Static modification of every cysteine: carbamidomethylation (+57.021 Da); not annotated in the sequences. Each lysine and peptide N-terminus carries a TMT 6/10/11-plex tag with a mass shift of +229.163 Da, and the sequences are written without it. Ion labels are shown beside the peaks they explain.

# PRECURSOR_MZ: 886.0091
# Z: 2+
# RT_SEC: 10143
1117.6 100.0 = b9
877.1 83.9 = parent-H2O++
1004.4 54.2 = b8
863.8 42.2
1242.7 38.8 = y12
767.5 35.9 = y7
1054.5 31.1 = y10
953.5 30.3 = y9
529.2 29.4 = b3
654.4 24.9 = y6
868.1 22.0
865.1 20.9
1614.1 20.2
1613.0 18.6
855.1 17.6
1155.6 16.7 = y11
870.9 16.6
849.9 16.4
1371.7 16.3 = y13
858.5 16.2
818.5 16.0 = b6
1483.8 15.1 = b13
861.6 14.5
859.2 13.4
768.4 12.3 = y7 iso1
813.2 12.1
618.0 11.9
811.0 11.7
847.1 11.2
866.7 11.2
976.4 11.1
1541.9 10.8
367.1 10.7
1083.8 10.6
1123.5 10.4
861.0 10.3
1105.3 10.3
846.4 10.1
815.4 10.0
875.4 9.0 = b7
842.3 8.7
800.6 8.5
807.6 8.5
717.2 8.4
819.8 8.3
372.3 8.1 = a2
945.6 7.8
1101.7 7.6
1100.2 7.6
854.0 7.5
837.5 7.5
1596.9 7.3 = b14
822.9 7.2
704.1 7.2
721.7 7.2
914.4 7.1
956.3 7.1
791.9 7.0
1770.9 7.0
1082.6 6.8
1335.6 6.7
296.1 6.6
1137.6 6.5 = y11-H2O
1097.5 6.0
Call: GLESTTGEIPVVAIR
Chance of being right: 0.99
Modified residues: only the fixed ones
Elemental formula: C75[13C]4H136N19[15N]O25
Calculated mass: 1770.0090 Da
Precursor mass error: -3.0 ppm
Cleavages seen: 10 of 14
Protein's organism: Rattus norvegicus
Order not shown by the fragments: G1-L2, P10-A13

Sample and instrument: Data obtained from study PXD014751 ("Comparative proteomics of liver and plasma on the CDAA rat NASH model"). Sampled organism(s): Rattus norvegicus. Sample details: strain: Han Wistar (RjHan:WI); time: 12 weeks on diet; diet: CDAA and CSAA animals mixed in one TMT plex. The peptides result from digestion with trypsin. The measurements used Orbitrap Fusion Lumos as the mass spectrometer and CID for fragmentation. Fragment m/z values are accurate only to about 0.5.